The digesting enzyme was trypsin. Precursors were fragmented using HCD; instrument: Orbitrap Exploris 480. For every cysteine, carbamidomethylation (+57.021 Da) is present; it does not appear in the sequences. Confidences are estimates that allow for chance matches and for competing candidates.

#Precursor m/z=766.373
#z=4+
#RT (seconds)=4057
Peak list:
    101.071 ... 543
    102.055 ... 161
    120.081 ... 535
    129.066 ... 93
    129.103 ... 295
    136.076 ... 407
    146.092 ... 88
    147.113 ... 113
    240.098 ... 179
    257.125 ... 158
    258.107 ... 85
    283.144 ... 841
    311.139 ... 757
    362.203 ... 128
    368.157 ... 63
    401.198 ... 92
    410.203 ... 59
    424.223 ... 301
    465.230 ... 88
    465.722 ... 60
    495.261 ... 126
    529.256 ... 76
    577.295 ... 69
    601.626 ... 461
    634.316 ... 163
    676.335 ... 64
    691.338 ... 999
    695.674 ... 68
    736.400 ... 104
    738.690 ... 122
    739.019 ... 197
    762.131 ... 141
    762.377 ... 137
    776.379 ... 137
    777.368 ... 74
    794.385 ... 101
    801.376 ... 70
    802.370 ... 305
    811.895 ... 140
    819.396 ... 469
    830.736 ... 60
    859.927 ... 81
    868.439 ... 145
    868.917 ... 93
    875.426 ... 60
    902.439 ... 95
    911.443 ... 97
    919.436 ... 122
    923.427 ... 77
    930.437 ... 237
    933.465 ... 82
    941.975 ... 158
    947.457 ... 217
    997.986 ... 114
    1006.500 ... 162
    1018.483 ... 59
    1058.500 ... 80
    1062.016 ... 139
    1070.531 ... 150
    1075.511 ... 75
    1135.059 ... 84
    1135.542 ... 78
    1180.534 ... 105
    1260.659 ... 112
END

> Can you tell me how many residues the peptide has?
26 residues in total.

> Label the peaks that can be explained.
y1 147.113 | y3 362.203 | y5 577.295 | y6 634.316 | y7 691.338 | y8 819.396 | y8^2+ 410.203 | y9 947.457 | y10 1075.511 | y14^2+ 811.895 | y15^2+ 868.439 | y16^2+ 941.975 | y17^2+ 1006.500 | y18^2+ 1070.531 | b2 311.139 | b3 424.223 | b4 495.261 | b7 794.385 | b8 923.427 | b10 1180.534 | y1-18 129.103 | y8-17 802.370 | y8-18^2+ 401.198 | y9-18^2+ 465.230 | y9-17^2+ 465.722 | y10-18^2+ 529.256 | y15-17^2+ 859.927 | y16-17^2+ 933.465 | y17-17^2+ 997.986 | y18-17^2+ 1062.016 | b7-18 776.379 | a2 283.144 | internal AG 129.066 | internal QE-18 240.098 | internal QQ 257.125 | internal QE 258.107 | imm Q 101.071 | imm E 102.055 | imm F 120.081 | imm Y 136.076

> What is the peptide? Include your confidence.
FYLAGNQEQEFLKYQQQQQGGSQSQK, 0.99

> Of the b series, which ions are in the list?
b2, b3, b4, b7, b8 and b10.

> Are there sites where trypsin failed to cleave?
1 found, after K13.

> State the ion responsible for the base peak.
m/z 691.338 is identified as y7, representing the last 7 residues (GGSQSQK), charge 1+.

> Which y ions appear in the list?
y1, y3, y5, y6, y7, y8, y9, y10, y14, y15, y16, y17 and y18.